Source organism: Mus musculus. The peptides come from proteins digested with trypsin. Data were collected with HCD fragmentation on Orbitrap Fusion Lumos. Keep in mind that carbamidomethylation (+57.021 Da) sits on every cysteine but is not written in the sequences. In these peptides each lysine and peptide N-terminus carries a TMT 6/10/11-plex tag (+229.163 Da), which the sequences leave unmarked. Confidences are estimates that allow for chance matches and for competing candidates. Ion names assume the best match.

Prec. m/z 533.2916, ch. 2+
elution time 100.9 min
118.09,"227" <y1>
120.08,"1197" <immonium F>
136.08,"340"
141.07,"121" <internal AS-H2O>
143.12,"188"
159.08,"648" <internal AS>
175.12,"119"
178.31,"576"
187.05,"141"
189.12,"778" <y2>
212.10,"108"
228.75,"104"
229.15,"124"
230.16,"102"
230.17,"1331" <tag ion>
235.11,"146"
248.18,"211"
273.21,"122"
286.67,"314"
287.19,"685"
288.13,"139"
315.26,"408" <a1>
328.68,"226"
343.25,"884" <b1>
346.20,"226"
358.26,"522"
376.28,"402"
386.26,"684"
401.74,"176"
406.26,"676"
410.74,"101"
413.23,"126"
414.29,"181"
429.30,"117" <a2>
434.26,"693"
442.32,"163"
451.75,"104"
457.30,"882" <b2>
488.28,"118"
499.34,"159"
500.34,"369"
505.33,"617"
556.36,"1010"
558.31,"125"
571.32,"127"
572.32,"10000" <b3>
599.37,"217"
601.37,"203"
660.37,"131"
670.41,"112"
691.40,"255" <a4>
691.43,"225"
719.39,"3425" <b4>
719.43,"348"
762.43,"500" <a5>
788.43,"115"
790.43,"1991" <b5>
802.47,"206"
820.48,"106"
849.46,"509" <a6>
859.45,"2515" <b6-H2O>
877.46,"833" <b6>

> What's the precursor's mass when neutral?
1064.569 Da; that is (m/z − 1.00728) times 2.

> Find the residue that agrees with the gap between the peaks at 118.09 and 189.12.
The difference is 71.03, which corresponds to alanine (A), residue mass 71.04.

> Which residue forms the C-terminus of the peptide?
The residue is valine (V).

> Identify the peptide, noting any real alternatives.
{"LNDFASAV": 0.99}